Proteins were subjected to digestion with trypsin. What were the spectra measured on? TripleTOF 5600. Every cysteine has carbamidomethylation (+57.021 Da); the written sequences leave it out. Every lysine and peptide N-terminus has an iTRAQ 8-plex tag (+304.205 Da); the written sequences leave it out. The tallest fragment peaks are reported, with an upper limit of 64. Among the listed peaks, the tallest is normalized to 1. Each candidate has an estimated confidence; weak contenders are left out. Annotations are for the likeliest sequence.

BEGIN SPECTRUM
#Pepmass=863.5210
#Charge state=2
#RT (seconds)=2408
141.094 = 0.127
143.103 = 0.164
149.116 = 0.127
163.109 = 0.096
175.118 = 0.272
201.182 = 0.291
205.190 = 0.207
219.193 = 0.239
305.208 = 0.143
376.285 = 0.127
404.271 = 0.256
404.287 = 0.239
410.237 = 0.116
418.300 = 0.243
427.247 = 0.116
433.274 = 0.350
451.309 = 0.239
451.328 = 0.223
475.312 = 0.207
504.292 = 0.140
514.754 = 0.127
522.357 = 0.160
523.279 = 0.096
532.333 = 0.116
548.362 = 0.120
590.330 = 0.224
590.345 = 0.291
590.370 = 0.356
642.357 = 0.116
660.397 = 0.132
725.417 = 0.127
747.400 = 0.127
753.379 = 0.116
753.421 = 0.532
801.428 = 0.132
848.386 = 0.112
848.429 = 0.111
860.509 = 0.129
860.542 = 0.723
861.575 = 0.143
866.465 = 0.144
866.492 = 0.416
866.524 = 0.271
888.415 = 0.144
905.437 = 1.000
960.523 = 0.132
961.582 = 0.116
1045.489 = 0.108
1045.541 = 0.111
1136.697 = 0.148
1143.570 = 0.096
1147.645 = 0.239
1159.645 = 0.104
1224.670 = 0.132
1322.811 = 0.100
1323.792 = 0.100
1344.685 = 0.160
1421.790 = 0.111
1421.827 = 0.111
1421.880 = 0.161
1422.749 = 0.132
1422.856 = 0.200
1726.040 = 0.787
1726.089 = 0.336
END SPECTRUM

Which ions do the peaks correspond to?
376.285 a1, 404.287 b1, 410.237 internal PQLA, 475.312 b2, 522.357 y2, 590.345 b3, 725.417 a4, 753.421 b4, 860.542 y5, 866.492 b5, 1136.697 y7, 1726.040 prec

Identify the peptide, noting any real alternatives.
VADYIPQLAK, secure

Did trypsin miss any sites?
No, none.

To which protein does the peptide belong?
glutaminase (GLS, A0ABI7ZHV7), residues 249 to 258.

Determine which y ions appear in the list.
y2, y5 and y7.